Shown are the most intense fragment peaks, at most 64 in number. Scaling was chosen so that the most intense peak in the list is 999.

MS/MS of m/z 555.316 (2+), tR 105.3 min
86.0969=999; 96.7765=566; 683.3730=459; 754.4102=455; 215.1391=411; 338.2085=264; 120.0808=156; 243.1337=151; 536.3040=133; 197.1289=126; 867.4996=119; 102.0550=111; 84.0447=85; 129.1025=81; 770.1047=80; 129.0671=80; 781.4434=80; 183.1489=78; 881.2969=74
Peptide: ELLAFFLEK, 99%
Elemental formula: C55H84N10O14; Monoisotopic mass: 1108.6168 Da; Explained intensity: 76%; Bond coverage: 4 of 8; Source protein: Uncharacterized protein YjcP (yjcP, O31638)
Peak labels: 84.0447 (imm E-H2O), 86.0969 (imm L/I), 102.0550 (a1), 120.0808 (imm F), 129.1025 (y1-H2O), 215.1391 (a2), 243.1337 (b2), 338.2085 (b3-H2O), 536.3040 (y4), 683.3730 (y5), 754.4102 (y6), 867.4996 (y7)

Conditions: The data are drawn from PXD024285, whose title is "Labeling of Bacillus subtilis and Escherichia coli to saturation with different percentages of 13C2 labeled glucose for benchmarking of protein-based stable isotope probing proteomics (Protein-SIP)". The study's record names Escherichia coli and Bacillus subtilis subsp. subtilis 6051-HGW. Experimental condition: strain: ATCC 6051; material: cells; medium: Bacillus minimal medium with glucose; treatment: glucose-2-13C labeling; dose: 0% 13C2 glucose (natural abundance). Proteolysis: trypsin. Fragmentation was carried out by HCD, with Q Exactive Plus as the instrument.